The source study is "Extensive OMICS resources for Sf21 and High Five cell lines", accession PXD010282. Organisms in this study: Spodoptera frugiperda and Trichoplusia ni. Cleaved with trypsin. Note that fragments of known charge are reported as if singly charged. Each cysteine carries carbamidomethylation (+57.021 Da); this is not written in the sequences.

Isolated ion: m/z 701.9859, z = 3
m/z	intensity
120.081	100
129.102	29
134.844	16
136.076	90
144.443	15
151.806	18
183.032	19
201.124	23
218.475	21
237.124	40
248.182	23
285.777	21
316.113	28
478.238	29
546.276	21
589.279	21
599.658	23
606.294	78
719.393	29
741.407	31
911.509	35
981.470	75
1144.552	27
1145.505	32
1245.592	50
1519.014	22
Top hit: EDALDDSITYDFIQEMAK, 0.90
Formula: C91H138N20O35S | Calculated mass: 2102.9354 Da | Precursor error: +0.2 ppm | Bonds covered: 7 of 17 | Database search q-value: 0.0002 | Protein match: DNA helicase MCM9 (LOC113496526, A0A7E5VTI2) | Location: 160-177 | Observed mass: 2102.936 Da | Stretches of unproven order: E1-A3, L4-I8, D11-F12, E15-K18
Explained peaks:
mz,ion
120.081,imm(F)
129.102,y1-H2O
136.076,imm(Y)
201.124,y2-NH3
316.113,b3
478.238,y4
589.279,y5-NH3
606.294,y5
719.393,y6
981.470,y8
1144.552,y9
1245.592,y10